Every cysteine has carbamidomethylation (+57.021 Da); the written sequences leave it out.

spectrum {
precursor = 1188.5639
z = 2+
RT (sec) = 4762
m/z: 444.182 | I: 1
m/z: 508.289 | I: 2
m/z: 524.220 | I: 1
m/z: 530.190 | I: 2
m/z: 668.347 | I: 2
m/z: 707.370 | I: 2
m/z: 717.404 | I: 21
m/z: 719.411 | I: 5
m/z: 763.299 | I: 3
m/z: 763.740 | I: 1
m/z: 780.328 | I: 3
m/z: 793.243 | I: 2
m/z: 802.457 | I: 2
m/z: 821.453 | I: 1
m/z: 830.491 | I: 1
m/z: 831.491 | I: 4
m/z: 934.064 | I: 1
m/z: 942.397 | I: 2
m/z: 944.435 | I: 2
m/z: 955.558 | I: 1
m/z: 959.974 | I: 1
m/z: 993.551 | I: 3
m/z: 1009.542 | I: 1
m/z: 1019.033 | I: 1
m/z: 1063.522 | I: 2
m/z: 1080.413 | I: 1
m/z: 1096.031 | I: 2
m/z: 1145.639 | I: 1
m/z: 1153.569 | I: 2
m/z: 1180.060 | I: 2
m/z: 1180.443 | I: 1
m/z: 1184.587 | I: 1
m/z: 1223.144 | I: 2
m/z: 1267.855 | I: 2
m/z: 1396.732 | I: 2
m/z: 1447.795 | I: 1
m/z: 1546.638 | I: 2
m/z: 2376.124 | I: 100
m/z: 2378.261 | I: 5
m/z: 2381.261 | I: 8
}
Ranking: {"QGAGFFGDSNDTSVYLPANFLR": "60%", "another sequence or form": "40%"}
Precursor neutral mass: 2375.113 Da
Annotation:
- 444.182: b5-NH3
- 717.404: y6
- 763.299: b8-NH3
- 780.328: b8
- 830.491: y7
- 993.551: y8
- 1096.031: y20++
- 1180.060: parent-NH3++
- 1180.443: b12-NH3
- 1546.638: b15
- 2376.124: parent

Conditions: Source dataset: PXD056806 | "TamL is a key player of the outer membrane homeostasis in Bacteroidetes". Species: Flavobacterium johnsoniae. Experimental condition: medium: CYE medium. The digesting enzyme was trypsin. These spectra were measured on timsTOF Pro.